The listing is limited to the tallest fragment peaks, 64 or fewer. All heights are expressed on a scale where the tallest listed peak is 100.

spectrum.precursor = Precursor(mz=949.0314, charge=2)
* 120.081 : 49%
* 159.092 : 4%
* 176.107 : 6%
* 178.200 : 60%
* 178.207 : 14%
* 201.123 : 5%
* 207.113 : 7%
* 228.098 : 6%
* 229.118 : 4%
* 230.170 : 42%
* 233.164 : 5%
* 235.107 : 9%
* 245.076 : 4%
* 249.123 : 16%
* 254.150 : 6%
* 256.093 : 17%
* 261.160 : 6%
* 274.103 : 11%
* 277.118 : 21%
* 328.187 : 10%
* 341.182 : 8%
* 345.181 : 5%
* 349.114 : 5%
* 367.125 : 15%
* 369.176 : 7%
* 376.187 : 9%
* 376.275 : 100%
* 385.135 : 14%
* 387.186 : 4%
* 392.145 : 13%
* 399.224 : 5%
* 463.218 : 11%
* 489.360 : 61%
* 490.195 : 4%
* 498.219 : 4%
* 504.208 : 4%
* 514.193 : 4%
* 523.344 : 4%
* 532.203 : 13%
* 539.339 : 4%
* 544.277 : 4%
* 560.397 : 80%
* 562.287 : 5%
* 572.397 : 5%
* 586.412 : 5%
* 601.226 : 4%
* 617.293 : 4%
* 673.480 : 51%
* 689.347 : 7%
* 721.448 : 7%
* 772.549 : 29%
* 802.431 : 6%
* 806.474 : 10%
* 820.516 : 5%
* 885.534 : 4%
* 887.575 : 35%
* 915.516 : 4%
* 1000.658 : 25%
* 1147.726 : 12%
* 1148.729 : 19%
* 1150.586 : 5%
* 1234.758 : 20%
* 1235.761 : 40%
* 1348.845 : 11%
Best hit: FEDGTISFLDVIALK(tmt), probability 99%
Modifications: a TMT 6/10/11-plex tag on K15; Elemental formula: C86[13C]4H142N17[15N]O26; Theoretical neutral mass: 1896.0447 Da; Mass error: +1.9 ppm; Matched intensity: 68%; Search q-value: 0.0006; Organism: Mus musculus; Measured neutral mass: 1896.048 Da
Marked peaks: imm(F) 120.081; internal IS 201.123; internal SF-CO 207.113; internal LD 229.118; tag ion 230.170; internal FL-CO 233.164; internal SF 235.107; internal ED 245.076; a2 249.123; internal DGT-H2O 256.093; internal FL 261.160; internal DGT 274.103; b2 277.118; internal LDV 328.187; internal FLD 376.187; y1 376.275; internal DGTI 387.186; b3 392.145; internal DVIA 399.224; internal SFLD 463.218; y2 489.360; b5-H2O 532.203; y3 560.397; y4 673.480; y5 772.549; y6 887.575; y7 1000.658; y8 1147.726; y9 1234.758

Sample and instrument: The sample derives from Mus musculus. Recorded for this sample: run type: fraction series; material: liver; genotype: Hlcs floxed; time: 24 h fasted; tmt mix: eGFP-injected control and iCre-injected Hlcs liver knockout; fraction: 7. Digestion: trypsin. Measured on Orbitrap Fusion Lumos (HCD).